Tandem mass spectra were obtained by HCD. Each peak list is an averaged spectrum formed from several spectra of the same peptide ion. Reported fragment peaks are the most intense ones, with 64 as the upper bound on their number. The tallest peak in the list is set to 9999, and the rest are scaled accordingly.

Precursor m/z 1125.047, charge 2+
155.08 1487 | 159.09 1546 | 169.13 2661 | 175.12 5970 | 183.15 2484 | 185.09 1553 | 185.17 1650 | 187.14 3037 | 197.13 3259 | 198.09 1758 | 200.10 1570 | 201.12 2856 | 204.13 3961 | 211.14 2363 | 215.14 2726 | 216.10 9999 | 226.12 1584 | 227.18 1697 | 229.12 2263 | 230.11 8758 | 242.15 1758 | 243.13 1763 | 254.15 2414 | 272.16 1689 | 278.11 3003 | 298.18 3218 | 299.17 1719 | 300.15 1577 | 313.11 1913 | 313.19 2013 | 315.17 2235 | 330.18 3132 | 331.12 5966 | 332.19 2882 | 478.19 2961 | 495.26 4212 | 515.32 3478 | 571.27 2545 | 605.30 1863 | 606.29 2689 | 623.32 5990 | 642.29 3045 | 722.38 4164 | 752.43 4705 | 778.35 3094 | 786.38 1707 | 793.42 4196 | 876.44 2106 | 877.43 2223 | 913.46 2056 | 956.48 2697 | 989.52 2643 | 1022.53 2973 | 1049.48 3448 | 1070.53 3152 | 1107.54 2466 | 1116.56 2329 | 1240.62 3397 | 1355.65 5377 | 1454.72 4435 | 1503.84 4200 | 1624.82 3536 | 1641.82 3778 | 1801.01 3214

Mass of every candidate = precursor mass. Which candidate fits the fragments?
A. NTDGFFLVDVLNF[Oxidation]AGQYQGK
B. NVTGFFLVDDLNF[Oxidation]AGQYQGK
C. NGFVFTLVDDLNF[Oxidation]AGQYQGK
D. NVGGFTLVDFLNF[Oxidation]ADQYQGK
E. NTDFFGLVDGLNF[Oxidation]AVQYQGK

E

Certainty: confident
Peak assignments:
198.09	b2-H2O
204.13	y2
216.10	b2
278.11	int. NF[Oxidation]
299.17	int. AVQ
313.11	b3-H2O
315.17	y3-NH3
331.12	b3
332.19	y3
478.19	b4
495.26	y4
606.29	y5-NH3
623.32	y5
722.38	y6
778.35	b7-NH3
793.42	y7
956.48	y8
1070.53	y9
1240.62	y11
1355.65	y12
1454.72	y13
1624.82	y15